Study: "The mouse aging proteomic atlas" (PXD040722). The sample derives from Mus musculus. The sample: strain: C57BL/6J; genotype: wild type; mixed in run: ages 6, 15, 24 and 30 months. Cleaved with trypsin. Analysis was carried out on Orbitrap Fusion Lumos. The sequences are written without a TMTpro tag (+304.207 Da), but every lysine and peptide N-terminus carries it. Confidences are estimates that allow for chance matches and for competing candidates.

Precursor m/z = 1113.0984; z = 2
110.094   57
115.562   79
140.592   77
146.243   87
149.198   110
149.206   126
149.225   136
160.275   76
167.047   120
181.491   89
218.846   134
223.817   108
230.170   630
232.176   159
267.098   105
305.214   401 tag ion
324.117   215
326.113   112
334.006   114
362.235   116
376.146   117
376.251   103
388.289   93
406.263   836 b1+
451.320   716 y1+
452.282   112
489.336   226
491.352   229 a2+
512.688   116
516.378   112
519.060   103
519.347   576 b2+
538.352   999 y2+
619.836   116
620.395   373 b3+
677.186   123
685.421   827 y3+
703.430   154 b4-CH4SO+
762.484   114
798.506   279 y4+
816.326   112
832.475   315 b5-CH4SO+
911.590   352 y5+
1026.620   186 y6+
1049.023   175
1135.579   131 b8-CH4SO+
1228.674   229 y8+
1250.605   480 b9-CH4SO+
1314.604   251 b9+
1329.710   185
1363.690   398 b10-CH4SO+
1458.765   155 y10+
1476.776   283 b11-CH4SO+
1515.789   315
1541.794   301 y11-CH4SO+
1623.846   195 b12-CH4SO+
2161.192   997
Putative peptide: TITM(ox)ETSDDLLFSK
Probability correct: 0.99
Modified residues: oxidation on M4; Theoretical neutral mass: 2224.1794 Da; Precursor mass error: +1.3 ppm; Share of listed intensity explained: 60%; Protein's organism: Mus musculus; Measured neutral mass: 2224.182 Da; Residues whose order the peaks leave open: E5-T6, S7-D8